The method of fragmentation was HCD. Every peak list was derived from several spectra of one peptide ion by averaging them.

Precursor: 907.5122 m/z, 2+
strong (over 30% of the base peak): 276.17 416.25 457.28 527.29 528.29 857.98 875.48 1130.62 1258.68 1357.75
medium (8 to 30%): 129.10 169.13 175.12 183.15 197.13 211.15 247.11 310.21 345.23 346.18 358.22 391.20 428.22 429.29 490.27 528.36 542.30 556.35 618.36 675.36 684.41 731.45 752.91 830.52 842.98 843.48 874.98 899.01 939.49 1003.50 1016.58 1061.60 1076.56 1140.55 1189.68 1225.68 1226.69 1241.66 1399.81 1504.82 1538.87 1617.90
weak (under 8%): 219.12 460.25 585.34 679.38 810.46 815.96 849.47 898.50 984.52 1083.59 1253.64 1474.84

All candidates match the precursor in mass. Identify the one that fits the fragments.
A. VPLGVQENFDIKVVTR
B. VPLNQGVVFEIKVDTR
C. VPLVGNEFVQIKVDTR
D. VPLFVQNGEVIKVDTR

D fits best.

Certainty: 0.99
Peak labels: {"y(1)": 175.12, "y(2)": 276.17, "y(3)": 391.20, "y(4)": 490.27, "y(5)": 618.36, "y(6)": 731.45, "y(7)": 830.52, "y(9)": 1016.58, "y(10)": 1130.62, "y(11)": 1258.68, "y(12)": 1357.75, "y(12)(2+)": 679.38, "y(13)": 1504.82, "y(13)(2+)": 752.91, "y(14)": 1617.90, "y(15)(2+)": 857.98, "b(2)": 197.13, "b(3)": 310.21, "b(4)": 457.28, "b(5)": 556.35, "b(6)": 684.41, "b(9)": 984.52, "b(10)": 1083.59, "b(14)": 1538.87, "y(11)-NH3": 1241.66, "y(15)-NH3(2+)": 849.47, "a(2)": 169.13, "a(4)": 429.29, "a(5)": 528.36, "p-H2O(2+)": 898.50, "p-NH3(2+)": 899.01, "int. PL-CO": 183.15, "int. PL": 211.15, "int. PLF": 358.22, "int. PLFVQ": 585.34}